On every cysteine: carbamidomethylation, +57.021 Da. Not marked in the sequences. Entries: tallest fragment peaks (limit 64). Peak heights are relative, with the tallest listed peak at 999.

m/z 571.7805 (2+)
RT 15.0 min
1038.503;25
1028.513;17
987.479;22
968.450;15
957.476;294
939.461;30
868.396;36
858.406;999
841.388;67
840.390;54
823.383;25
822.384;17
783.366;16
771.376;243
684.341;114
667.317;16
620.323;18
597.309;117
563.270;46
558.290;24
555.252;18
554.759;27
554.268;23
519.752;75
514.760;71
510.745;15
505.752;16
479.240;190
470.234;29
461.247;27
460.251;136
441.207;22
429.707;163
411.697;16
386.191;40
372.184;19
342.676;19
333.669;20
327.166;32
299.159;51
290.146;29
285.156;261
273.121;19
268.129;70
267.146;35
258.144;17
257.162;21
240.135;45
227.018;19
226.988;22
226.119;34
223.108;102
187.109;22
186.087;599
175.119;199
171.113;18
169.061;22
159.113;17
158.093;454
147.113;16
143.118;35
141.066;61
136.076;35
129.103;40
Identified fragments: 143.118 (int(AV-CO)) | 158.093 (a2) | 159.113 (int(VS-CO)) | 169.061 (b2-NH3) | 171.113 (int(AV)) | 175.119 (y1) | 186.087 (b2) | 187.109 (int(VS)) | 240.135 (int(AVS-H2O)) | 257.162 (a3) | 258.144 (int(AVS)) | 267.146 (b3-H2O) | 268.129 (b3-NH3) | 273.121 (y2-NH3) | 285.156 (b3) | 290.146 (y2) | 299.159 (y5^2) | 333.669 (y6-H2O^2) | 342.676 (y6^2) | 372.184 (b4) | 386.191 (y7^2) | 429.707 (y8^2) | 441.207 (b5-H2O) | 460.251 (y4) | 470.234 (y9-H2O^2) | 479.240 (y9^2) | 505.752 (y10-H2O^2) | 514.760 (y10^2) | 563.270 (precursor-NH3^2) | 597.309 (y5) | 667.317 (y6-NH3) | 684.341 (y6) | 771.376 (y7) | 840.390 (y8-H2O) | 841.388 (y8-NH3) | 858.406 (y8) | 939.461 (y9-H2O) | 957.476 (y9) | 968.450 (b10) | 1028.513 (y10)
Leading candidate: NAVSSSHGLDR, 0.99
Modified residues: none | Chemical formula: C45H75N17O18 | Calculated mass: 1141.5476 Da | Cleavages seen: 9 of 10 | Protein: Histone acetyltransferase KAT6A (KAT6A, Q92794) | Observed mass: 1141.546 Da | Cleavage: one end was not made by the enzyme | Stretches of unproven order: G8-L9

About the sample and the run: Organism(s): Homo sapiens. Digestion was done with trypsin. MS instrument: Orbitrap Exploris 480 | fragmentation: HCD.